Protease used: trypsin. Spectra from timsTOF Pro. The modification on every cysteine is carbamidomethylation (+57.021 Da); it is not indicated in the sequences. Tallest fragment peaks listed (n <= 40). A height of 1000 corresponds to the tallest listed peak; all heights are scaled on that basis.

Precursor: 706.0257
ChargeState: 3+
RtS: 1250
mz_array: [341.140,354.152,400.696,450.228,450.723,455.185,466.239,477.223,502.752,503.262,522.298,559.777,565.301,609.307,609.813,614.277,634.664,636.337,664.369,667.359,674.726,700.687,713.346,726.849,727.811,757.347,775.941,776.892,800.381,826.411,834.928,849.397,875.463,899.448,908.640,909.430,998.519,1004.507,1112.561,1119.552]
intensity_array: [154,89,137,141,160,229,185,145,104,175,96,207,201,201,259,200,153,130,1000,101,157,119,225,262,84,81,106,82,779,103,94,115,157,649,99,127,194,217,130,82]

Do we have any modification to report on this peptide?
No, there is none to report.

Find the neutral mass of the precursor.
Evaluating 3 × (m/z − 1.00728) gives 2115.055 Da.

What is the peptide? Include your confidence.
NTHIVVPNENVVSVHQDSK 0.99

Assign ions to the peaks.
y4 (477.223), y5 (614.277), y6 (713.346), y7 (800.381), y7(2+) (400.696), y8 (899.448), y8(2+) (450.228), y9 (998.519), y10 (1112.561), y13(2+) (726.849), b4 (466.239), b5 (565.301), b6 (664.369), b8 (875.463), b9 (1004.507), b9(2+) (502.752), b10(2+) (559.777), b11(2+) (609.307), internal PNE (341.140), internal PNEN (455.185), b11(2+) 13C (609.813)